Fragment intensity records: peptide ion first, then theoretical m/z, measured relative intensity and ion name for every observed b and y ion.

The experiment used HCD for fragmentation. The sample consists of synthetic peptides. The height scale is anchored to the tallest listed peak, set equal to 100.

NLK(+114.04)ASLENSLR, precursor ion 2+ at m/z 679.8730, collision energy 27
175.119/4 [y1]
228.134/7 [b2]
288.203/2 [y2]
366.206/2 [y6²⁺]
375.235/3 [y3]
470.272/44 [b3]
489.278/8 [y4]
541.309/11 [b4]
566.309/54 [y9²⁺]
618.321/13 [y5]
622.852/31 [y10²⁺]
628.341/8 [b5]
731.405/12 [y6]
741.425/3 [b6]
818.437/51 [y7]
870.468/2 [b7]
889.474/100 [y8]
1131.612/31 [y9]

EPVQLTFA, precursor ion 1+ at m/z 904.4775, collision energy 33
227.103/9 [b2]
237.123/32 [y2]
326.171/45 [b3]
338.171/23 [y3]
454.230/100 [b4]
567.314/50 [b5]
579.314/11 [y5]
668.361/25 [b6]

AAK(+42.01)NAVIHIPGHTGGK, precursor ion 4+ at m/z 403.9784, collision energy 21
143.081/26 [b2]
147.113/11 [y1]
157.097/4 [b3²⁺]
261.156/6 [y3]
301.831/19 [y9³⁺]
313.187/22 [b3]
327.172/27 [y7²⁺]
339.526/20 [y10³⁺]
353.210/36 [b10³⁺]
362.203/23 [y4]
372.549/7 [y11³⁺]
383.714/15 [y8²⁺]
396.228/12 [y12³⁺]
417.903/6 [b12³⁺]
424.243/5 [b8²⁺]
434.242/29 [y13³⁺]
452.243/36 [y9²⁺]
490.944/100 [y14³⁺]
498.267/22 [b5]
499.262/5 [y5]
508.785/26 [y10²⁺]
514.623/40 [y15³⁺]
558.320/23 [y11²⁺]
593.838/14 [y12²⁺]
597.336/15 [b6]
650.860/24 [y13²⁺]
653.337/95 [y7]
766.421/9 [y8]

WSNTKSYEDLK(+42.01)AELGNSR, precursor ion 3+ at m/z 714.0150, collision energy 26
175.119/2 [y1]
262.151/3 [y2]
274.119/4 [b2]
376.194/5 [y3]
433.215/44 [y4]
458.746/15 [y8²⁺]
515.288/5 [y9²⁺]
546.299/34 [y5]
556.238/9 [b9²⁺]
612.780/2 [b10²⁺]
617.304/5 [b5]
675.342/52 [y6]
697.833/12 [b11²⁺]
733.352/7 [b12²⁺]
746.379/100 [y7]
797.873/7 [b13²⁺]
826.418/2 [y14²⁺]
854.415/2 [b14²⁺]
916.485/30 [y8]
933.963/9 [y16²⁺]
977.479/23 [y17²⁺]
996.442/5 [b8]
1111.469/14 [b9]
1144.596/1 [y10]
1224.553/21 [b10]
1394.659/2 [b11]

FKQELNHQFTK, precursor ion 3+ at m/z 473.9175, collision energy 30
147.113/95 [y1]
248.160/46 [y2]
276.171/62 [b2]
330.677/44 [y5²⁺]
387.698/21 [y6²⁺]
395.229/38 [y3]
404.229/95 [b3]
444.240/33 [y7²⁺]
508.762/18 [y8²⁺]
513.262/23 [b8²⁺]
523.287/51 [y4]
533.272/18 [b4]
572.791/92 [y9²⁺]
586.796/8 [b9²⁺]
636.838/100 [y10²⁺]
660.346/54 [y5]
760.399/18 [b6]
774.389/44 [y6]
887.473/31 [y7]
897.458/8 [b7]
1016.516/13 [y8]

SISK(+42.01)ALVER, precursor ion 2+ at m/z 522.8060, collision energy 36
175.119/15 [y1]
201.123/16 [b2]
288.155/1 [b3]
304.162/7 [y2]
379.232/3 [y6²⁺]
403.230/12 [y3]
422.748/2 [y7²⁺]
516.314/23 [y4]
587.351/63 [y5]
757.457/16 [y6]
844.489/100 [y7]

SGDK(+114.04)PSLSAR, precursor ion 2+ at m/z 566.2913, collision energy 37
145.061/2 [b2]
175.119/5 [y1]
246.156/1 [y2]
260.088/3 [b3]
315.682/2 [y6²⁺]
333.188/5 [y3]
436.751/5 [y7²⁺]
446.272/3 [y4]
502.226/4 [b4]
533.304/7 [y5]
630.357/100 [y6]
872.495/4 [y7]
987.522/1 [y8]

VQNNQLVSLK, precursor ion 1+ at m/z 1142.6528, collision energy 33
147.113/9 [y1]
228.134/37 [b2]
260.197/10 [y2]
342.177/16 [b3]
347.229/42 [y3]
446.297/61 [y4]
456.220/50 [b4]
559.381/78 [y5]
584.279/100 [b5]
687.440/26 [y6]
697.363/100 [b6]
796.431/41 [b7]
801.483/25 [y7]
883.463/9 [b8]
915.526/46 [y8]
1043.584/15 [y9]

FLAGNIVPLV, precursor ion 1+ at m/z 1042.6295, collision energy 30
231.170/7 [y2]
261.160/26 [b2]
328.223/59 [y3]
332.197/14 [b3]
389.218/8 [b4]
427.292/29 [y4]
503.261/66 [b5]
540.376/5 [y5]
616.345/100 [b6]
715.414/36 [b7]
812.466/2 [b8]
925.551/2 [b9]

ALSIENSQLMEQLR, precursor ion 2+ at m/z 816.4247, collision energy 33
175.119/42 [y1]
185.128/63 [b2]
272.160/77 [b3]
288.203/23 [y2]
385.245/4 [b4]
416.262/42 [y3]
514.287/4 [b5]
545.304/48 [y4]
628.330/3 [b6]
676.345/75 [y5]
715.362/4 [b7]
789.429/67 [y6]
917.487/39 [y7]
956.505/4 [b9]
1004.519/65 [y8]
1118.562/88 [y9]
1247.605/100 [y10]
1344.646/3 [b12]
1360.689/15 [y11]
1447.721/26 [y12]